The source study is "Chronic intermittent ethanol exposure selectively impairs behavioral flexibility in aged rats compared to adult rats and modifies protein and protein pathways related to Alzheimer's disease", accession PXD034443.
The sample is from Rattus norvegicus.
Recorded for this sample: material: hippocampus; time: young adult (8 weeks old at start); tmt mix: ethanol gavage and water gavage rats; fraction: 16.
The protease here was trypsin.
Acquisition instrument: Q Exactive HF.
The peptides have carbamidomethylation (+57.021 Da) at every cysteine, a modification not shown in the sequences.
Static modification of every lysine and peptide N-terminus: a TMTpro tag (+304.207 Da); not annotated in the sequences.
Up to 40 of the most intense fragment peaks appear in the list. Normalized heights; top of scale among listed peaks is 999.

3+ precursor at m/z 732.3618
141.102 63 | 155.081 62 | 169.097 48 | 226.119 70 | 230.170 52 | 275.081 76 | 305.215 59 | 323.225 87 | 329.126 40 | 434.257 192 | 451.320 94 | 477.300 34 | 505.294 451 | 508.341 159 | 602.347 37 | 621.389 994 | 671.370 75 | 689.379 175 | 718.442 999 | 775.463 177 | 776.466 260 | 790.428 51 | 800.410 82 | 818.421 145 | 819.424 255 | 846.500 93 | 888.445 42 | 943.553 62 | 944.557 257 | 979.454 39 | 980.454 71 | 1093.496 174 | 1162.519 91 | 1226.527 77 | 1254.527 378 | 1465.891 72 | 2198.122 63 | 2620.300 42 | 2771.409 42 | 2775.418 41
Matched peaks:
  451.320 y1 +K
  508.341 y2 +G
  621.389 y3 +P[Oxidation]
  718.442 y4 +P
  775.463 y5 +G
  846.500 y6 +A
  943.553 y7 +P
  434.257 b1 +E
  505.294 b2 +A
  602.347 b3 +P
  689.379 b4 +S
  818.421 b5 +E
  671.370 b4-H2O
  800.410 b5-H2O
  477.300 a2
  790.428 a5
  141.102 internal-AP-CO
  155.081 internal-GP
  169.097 internal-AP
  226.119 internal-PAG
  275.081 internal-CN
  329.126 internal-CPA
  305.215 cleaved tag
Assignment: EAPSECNCPAGPP[Oxidation]GK
Estimated probability: 90%
Mods: oxidation on P13
Molecular formula: C79[13C]14H149N21[15N]4O31S2
Precursor mass error: -0.4 ppm
Matched intensity: 67%
Backbone bonds with an ion: 12 of 14
Measured neutral mass: 2194.064 Da